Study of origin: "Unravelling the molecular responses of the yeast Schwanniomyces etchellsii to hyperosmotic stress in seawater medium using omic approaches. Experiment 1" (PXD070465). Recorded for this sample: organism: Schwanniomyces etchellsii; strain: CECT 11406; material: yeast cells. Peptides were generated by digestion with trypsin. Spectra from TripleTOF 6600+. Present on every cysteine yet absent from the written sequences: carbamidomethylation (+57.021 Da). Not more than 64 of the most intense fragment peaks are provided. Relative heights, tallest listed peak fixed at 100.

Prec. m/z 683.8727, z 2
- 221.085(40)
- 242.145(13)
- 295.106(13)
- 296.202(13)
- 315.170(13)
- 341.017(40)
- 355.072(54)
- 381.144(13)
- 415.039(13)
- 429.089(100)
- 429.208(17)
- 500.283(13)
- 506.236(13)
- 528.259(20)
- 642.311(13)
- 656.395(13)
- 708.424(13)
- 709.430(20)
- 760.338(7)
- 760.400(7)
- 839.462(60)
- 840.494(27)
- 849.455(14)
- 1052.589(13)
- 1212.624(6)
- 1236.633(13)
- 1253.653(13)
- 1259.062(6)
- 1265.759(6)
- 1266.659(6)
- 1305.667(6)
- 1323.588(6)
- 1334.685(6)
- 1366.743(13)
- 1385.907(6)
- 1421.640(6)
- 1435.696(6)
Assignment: ISNNVMTLFSLK
Certainty: 0.90
Runners-up: -
Formula: C61H103N15O18S
Intensity explained: 24%
Backbone bonds with an ion: 5 of 11
Measured neutral mass: 1365.731 Da
Order not fixed by the main ion series: S2-N3, T7-K12
Annotation: 839.462 = y7 | 429.208 = b4 | 315.170 = b3 | 708.424 = y6 | 1052.589 = y9 | 1236.633 = y11-NH3 | 1253.653 = y11 | 1366.743 = parent